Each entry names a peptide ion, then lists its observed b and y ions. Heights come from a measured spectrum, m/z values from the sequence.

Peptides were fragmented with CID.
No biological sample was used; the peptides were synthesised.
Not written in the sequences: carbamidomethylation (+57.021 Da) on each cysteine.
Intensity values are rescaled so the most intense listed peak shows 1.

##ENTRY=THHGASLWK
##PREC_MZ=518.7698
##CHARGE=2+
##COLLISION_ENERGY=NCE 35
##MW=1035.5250
MZ	RA	Ion
798.426	1.000	y7
239.114	0.440	b2
661.367	0.300	y6
376.173	0.110	b3
399.716	0.100	y7++
468.246	0.090	y8++
890.427	0.090	b8
504.231	0.050	b5
445.717	0.040	b8++
704.347	0.040	b7
333.192	0.020	y2
446.276	0.020	y3
533.308	0.020	y4
604.345	0.020	y5
433.194	0.010	b4
591.263	0.010	b6

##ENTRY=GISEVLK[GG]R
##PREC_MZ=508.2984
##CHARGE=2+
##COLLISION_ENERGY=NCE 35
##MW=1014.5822
MZ	RA	Ion
423.246	1.000	y6++
530.341	0.570	y3
486.256	0.490	b5
479.788	0.410	y7++
629.409	0.410	y4
417.257	0.380	y2
845.484	0.380	y6
758.452	0.190	y5
841.478	0.190	b7
175.119	0.170	y1
387.187	0.130	b4
171.113	0.110	b2
599.340	0.110	b6
258.145	0.090	b3
315.208	0.050	y4++
379.730	0.030	y5++
421.243	0.020	b7++

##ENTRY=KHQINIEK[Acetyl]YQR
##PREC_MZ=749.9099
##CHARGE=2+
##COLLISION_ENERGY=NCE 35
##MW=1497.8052
MZ	RA	Ion
685.862	1.000	y10++
1233.659	0.220	y9
1105.600	0.180	y8
992.516	0.130	y7
636.346	0.060	y4
765.389	0.060	y5
266.161	0.040	b2
878.473	0.030	y6
394.220	0.020	b3
466.241	0.020	y3
507.304	0.020	b4
617.333	0.020	y9++
621.347	0.020	b5
734.431	0.020	b6
863.473	0.020	b7
1033.579	0.020	b8
1196.642	0.010	b9
1324.701	0.010	b10
1370.718	0.010	y10

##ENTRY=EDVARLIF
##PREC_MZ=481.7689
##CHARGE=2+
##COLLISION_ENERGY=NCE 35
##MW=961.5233
MZ	RA	Ion
166.086	1.000	y1
797.452	0.750	b7
399.229	0.550	b7++
619.393	0.250	y5
279.170	0.183	y2
684.367	0.150	b6
718.461	0.150	y6
548.355	0.133	y4
245.077	0.083	b2
344.145	0.067	b3
392.254	0.050	y3
571.283	0.050	b5
342.687	0.033	b6++
359.734	0.033	y6++
415.182	0.033	b4
417.248	0.033	y7++

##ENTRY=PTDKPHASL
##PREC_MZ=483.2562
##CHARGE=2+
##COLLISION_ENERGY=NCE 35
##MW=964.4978
MZ	RA	Ion
374.193	1.000	b7++
417.709	0.830	b8++
767.405	0.690	y7
524.283	0.350	y5
747.378	0.300	b7
868.452	0.300	y8
652.378	0.260	y6
676.341	0.260	b6
199.108	0.230	b2
427.230	0.220	y4
314.135	0.200	b3
442.230	0.190	b4
434.730	0.180	y8++
219.134	0.120	y2
290.171	0.100	y3
338.674	0.050	b6++
539.282	0.040	b5
384.206	0.030	y7++
326.692	0.020	y6++
834.410	0.010	b8

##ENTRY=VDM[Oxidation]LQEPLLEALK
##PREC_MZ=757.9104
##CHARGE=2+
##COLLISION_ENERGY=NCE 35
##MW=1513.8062
MZ	RA	Ion
783.497	1.000	y7
912.540	0.929	y8
1040.599	0.628	y9
732.323	0.500	b6
603.281	0.371	b5
650.863	0.329	y11++
1153.683	0.257	y10
362.138	0.200	b3
460.277	0.200	y4
475.222	0.186	b4
708.376	0.186	y12++
1055.544	0.157	b9
686.445	0.143	y6
331.234	0.129	y3
573.361	0.129	y5
1184.587	0.129	b10
942.460	0.086	b8
1368.708	0.071	b12
1255.624	0.057	b11
260.197	0.029	y2
456.774	0.029	y8++
829.376	0.029	b7
343.726	0.014	y6++
520.803	0.014	y9++

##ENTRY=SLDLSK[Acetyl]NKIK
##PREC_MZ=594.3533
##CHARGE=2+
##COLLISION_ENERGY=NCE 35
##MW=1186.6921
MZ	RA	Ion
494.295	1.000	y8++
759.472	0.910	y6
436.782	0.650	y7++
987.583	0.620	y8
1041.594	0.580	b9
316.150	0.530	b3
872.556	0.380	y7
672.440	0.260	y5
928.510	0.230	b8
502.335	0.210	y4
260.197	0.200	y2
201.123	0.190	b2
550.837	0.140	y9++
380.240	0.080	y6++
388.292	0.060	y3
429.234	0.060	b4
464.759	0.050	b8++
516.266	0.050	b5
800.415	0.050	b7
686.372	0.030	b6
521.301	0.020	b9++
336.724	0.010	y5++
343.690	0.010	b6++

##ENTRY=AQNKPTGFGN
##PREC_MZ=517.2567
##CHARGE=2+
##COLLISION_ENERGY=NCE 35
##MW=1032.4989
MZ	RA	Ion
834.410	1.000	y8
592.273	0.557	y6
844.431	0.500	b8
200.103	0.300	b2
190.082	0.243	y2
720.367	0.229	y7
901.453	0.229	b9
442.241	0.214	b4
495.220	0.186	y5
394.172	0.129	y4
314.146	0.114	b3
640.341	0.100	b6
451.230	0.086	b9++
481.738	0.086	y9++
337.151	0.071	y3
417.709	0.071	y8++
422.719	0.071	b8++
697.363	0.057	b7

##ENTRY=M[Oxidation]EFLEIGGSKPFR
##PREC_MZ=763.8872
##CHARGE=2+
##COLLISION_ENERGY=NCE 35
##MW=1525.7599
MZ	RA	Ion
748.410	1.000	y7
861.494	0.730	y8
990.537	0.490	y9
419.240	0.410	y3
625.848	0.410	y11++
424.154	0.330	b3
1103.621	0.300	y10
691.389	0.250	y6
666.280	0.210	b5
1250.689	0.170	y11
547.335	0.120	y4
277.085	0.090	b2
537.238	0.090	b4
779.364	0.090	b6
634.367	0.080	y5
552.314	0.060	y10++
1108.534	0.060	b10
690.370	0.050	y12++
980.439	0.050	b9
495.772	0.040	y9++
1352.656	0.040	b12
431.251	0.030	y8++
603.297	0.030	b11++
836.386	0.030	b7
893.407	0.030	b8
1379.732	0.020	y12
554.771	0.010	b10++
1205.587	0.010	b11